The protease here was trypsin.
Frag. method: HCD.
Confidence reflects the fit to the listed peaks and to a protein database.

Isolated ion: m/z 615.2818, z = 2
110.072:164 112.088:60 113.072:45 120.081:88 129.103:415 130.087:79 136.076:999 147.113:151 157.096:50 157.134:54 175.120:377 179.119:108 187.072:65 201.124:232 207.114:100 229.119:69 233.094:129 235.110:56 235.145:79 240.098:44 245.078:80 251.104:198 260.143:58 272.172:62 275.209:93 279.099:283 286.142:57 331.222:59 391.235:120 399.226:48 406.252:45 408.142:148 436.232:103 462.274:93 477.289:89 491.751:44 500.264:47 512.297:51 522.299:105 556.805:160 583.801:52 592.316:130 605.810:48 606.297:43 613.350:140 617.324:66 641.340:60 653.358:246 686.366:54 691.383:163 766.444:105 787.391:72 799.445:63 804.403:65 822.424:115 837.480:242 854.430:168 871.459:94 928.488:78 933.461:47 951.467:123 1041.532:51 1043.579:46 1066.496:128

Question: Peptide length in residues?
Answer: A total of 10 residues.

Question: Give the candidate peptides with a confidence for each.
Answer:
* YDEMVDAMKK (firm, 99%)

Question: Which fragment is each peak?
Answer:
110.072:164 [?] 112.088:60 [?] 113.072:45 [?] 120.081:88 [?] 129.103:415 [y1-H2O] 130.087:79 [y1-NH3] 136.076:999 [imm Y] 147.113:151 [y1] 157.096:50 [?] 157.134:54 [?] 175.120:377 [?] 179.119:108 [?] 187.072:65 [?] 201.124:232 [?] 207.114:100 [?] 229.119:69 [?] 233.094:129 [?] 235.110:56 [?] 235.145:79 [?] 240.098:44 [?] 245.078:80 [?] 251.104:198 [a2] 260.143:58 [?] 272.172:62 [?] 275.209:93 [y2] 279.099:283 [b2] 286.142:57 [int(VDA)] 331.222:59 [?] 391.235:120 [?] 399.226:48 [?] 406.252:45 [y3] 408.142:148 [b3] 436.232:103 [?] 462.274:93 [?] 477.289:89 [y4] 491.751:44 [?] 500.264:47 [?] 512.297:51 [?] 522.299:105 [?] 556.805:160 [?] 583.801:52 [?] 592.316:130 [y5] 605.810:48 [?] 606.297:43 [?] 613.350:140 [?] 617.324:66 [?] 641.340:60 [?] 653.358:246 [?] 686.366:54 [?] 691.383:163 [y6] 766.444:105 [?] 787.391:72 [?] 799.445:63 [?] 804.403:65 [?] 822.424:115 [y7] 837.480:242 [?] 854.430:168 [?] 871.459:94 [?] 928.488:78 [?] 933.461:47 [y8-H2O] 951.467:123 [y8] 1041.532:51 [?] 1043.579:46 [?] 1066.496:128 [y9]

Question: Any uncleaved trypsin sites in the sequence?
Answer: 1, located after K9.

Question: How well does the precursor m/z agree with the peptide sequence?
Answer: Taking 615.2807 as the calculated m/z, the error equals +1.8 ppm.

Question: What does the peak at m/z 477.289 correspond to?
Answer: mz=477.289; ion=y4; description=the last 4 residues (AMKK), charge 1+